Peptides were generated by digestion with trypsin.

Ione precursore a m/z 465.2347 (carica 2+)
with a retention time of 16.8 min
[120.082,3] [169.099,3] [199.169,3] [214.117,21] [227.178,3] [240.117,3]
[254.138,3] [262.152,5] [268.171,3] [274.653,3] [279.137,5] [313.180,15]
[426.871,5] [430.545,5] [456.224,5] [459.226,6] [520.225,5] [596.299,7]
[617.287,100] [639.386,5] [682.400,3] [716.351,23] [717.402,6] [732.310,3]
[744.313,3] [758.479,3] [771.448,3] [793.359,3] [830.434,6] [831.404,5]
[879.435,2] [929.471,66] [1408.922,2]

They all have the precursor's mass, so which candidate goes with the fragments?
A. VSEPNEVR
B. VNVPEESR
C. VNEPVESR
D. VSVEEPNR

Answer: B

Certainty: 99%
Annotation: y5 (617.287), p (929.471), y6 (716.351), b2 (214.117), b3 (313.180), y2 (262.152), p-H2O++ (456.224), y4 (520.225)